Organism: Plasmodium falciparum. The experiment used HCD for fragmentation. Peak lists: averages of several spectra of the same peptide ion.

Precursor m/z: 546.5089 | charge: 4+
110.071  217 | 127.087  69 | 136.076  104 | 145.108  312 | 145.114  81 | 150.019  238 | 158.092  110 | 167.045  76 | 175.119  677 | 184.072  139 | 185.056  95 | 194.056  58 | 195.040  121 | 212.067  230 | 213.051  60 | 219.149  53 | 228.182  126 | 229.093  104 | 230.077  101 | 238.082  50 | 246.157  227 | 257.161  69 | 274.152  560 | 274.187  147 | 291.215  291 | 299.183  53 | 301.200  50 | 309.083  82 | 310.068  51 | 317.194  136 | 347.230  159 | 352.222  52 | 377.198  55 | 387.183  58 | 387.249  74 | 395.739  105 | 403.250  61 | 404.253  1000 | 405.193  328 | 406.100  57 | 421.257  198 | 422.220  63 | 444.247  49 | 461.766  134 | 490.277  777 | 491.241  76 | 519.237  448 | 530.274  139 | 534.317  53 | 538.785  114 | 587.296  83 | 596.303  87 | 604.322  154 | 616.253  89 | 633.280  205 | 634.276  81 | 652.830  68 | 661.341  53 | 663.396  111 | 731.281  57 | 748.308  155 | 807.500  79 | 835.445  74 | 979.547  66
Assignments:
y5^2	404.253
y7^2	490.277
y1	175.119
b1	274.152
b3	519.237
b2	405.193
tag ion	145.108
a1	246.157
b4	633.280
y3	421.257
y4^2	347.230
b5	748.308
y9^2	604.322
y2	274.187
y6^2	461.766
y8-NH3^2	538.785
y1-NH3	158.092
y5-NH3^2	395.739
int(NN)	229.093
int(ND)	230.077
b4-NH3	616.253
b4+i	634.276
y5	807.500
a3	491.241
int(NK[iTRAQ4plex])	387.249
y2-NH3	257.161
y10-NH3^2	652.830
y7	979.547
y3-H2O	403.250
b2-H2O	387.183
b5-NH3	731.281
a2	377.198
int(NK[iTRAQ4plex]F)	534.317
y10^2	661.341
Call: [iTRAQ4plex]-EMNNDNNNNGDNK[iTRAQ4plex]FVR
Estimated confidence: 99%
Also possible: none found
Mods: an iTRAQ 4-plex tag on the N-terminus and an iTRAQ 4-plex tag on K13 | Intensity explained: 69%